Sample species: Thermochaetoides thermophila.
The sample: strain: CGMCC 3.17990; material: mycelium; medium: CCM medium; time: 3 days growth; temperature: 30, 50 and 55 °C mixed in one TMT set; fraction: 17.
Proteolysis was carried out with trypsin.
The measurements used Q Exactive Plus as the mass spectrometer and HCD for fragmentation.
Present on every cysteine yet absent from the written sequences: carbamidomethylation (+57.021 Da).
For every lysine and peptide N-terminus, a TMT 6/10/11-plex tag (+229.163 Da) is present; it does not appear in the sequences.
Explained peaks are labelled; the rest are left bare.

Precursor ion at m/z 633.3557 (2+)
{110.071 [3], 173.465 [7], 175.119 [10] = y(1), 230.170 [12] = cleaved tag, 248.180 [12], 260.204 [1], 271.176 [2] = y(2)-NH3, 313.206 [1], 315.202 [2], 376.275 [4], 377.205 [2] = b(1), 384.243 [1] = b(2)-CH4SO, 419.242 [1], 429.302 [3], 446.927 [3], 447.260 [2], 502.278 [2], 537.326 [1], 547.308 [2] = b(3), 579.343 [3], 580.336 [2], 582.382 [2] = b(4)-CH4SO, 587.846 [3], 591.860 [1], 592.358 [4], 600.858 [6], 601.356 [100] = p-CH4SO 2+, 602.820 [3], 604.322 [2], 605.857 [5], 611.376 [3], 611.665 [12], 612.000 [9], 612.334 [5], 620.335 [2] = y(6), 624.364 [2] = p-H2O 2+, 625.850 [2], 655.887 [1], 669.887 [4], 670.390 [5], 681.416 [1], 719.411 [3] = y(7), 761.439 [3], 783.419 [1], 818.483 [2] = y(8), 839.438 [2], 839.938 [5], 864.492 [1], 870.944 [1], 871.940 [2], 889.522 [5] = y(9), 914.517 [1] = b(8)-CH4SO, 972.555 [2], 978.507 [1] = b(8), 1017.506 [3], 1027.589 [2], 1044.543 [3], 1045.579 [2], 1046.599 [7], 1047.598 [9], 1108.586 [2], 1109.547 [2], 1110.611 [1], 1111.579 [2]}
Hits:
1) M(ox)AVVSSSALR (90%)
Calculated monoisotopic mass: 1264.7012 Da
Mass error: -3.4 ppm
Cleavages seen: 6 of 9
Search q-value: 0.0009
Source protein: RING-type E3 ubiquitin transferase (CTHT_0065750, G0SGB7)
Organism: Chaetomium thermophilum
Observed mass: 1264.697 Da